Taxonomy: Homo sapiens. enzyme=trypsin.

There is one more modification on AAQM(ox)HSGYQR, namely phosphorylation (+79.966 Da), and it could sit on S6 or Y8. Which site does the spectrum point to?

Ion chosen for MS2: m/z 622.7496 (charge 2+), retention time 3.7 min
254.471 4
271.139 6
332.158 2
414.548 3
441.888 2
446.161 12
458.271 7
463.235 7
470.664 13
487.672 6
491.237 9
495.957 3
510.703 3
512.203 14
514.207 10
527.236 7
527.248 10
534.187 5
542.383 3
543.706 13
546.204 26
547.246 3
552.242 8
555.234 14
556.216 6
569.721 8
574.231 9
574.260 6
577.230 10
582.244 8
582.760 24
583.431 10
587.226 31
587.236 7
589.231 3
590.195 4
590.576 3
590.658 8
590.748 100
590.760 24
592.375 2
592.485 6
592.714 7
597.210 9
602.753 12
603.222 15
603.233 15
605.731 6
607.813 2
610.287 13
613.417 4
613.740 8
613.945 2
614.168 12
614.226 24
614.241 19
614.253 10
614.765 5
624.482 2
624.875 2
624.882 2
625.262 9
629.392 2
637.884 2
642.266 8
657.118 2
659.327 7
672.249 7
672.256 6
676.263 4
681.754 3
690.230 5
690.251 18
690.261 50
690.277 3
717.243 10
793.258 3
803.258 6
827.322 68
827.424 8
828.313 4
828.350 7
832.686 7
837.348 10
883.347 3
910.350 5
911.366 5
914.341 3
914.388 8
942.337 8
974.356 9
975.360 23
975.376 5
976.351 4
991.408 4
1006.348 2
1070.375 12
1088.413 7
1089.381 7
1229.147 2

Y8 carries the modification: AAQM(ox)HSGY(ph)QR. Putting the modification on Y8 matches y_3 at 546.204, y_4 at 603.233 and b_6 at 642.266; putting it on S6 does not.

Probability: 99%
Matched peaks: 590.748 [precursor-CH4SO^2+] | 827.322 [y_6] | 690.261 [y_5] | 587.226 [y_9^2+] | 546.204 [y_3] | 614.241 [precursor-NH3^2+] | 603.233 [y_4] | 555.234 [b_5] | 1070.375 [b_9] | 974.356 [y_7] | 491.237 [b_5-CH4SO] | 613.740 [precursor-H2O^2+] | 642.266 [b_6] | 527.236 [a_5] | 672.249 [y_5-H2O] | 271.139 [b_3] | 910.350 [y_7-CH4SO]